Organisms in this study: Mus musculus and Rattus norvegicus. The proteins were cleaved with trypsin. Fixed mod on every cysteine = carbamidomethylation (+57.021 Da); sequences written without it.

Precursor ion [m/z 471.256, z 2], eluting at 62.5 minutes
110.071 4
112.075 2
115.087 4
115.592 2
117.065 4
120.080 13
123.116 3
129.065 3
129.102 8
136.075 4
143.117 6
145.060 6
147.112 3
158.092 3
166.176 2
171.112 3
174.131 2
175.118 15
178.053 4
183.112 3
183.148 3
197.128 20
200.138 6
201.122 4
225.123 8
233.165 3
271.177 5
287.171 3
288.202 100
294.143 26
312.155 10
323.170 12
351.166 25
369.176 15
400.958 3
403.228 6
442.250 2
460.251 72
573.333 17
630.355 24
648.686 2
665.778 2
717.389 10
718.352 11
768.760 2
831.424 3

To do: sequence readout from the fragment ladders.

From precursor m/z 471.256 and charge 2+, the neutral mass comes to 940.497 Da.

The y ions, taken from the C-terminus, build up from water plus a proton (19.018):
y1 175.118: +156.100 = R
y2 288.202: +113.084 = L/I
y3 403.228: +115.026 = D
y4 460.251: +57.023 = G
y5 573.333: +113.082 = L/I
y6 630.355: +57.022 = G
y7 717.389: +87.034 = S
Taking the last y ion from MH+ leaves 224.12 = unidentified residues

b ions in order from the N-terminus, measured from a proton (1.007):
b? 225.123: +224.116 = unidentified residues
b? 312.155: +87.032 = S
b? 369.176: +57.021 = G

These singly charged ions give only part of the sequence: <gap 224.116>SGLGDLR. Each L may be isoleucine.

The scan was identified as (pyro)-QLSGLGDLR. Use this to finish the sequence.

224.116 Da is (pyro)-QL, whose residues add up to 224.116.
Peptide mass: 940.498 Da (calculated).

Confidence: 99%
Marked peaks: 175.118 y1, 288.202 y2, 403.228 y3, 460.251 y4, 573.333 y5, 287.171 y5++, 630.355 y6, 717.389 y7, 225.123 b2, 312.155 b3, 369.176 b4, 158.092 y1-NH3, 271.177 y2-NH3, 294.143 b3-H2O, 351.166 b4-H2O, 197.128 a2, 117.065 SG-CO internal, 143.117 GL-CO internal, 145.060 SG internal, 171.112 GL internal, 183.112 LS-H2O internal, 201.122 LS internal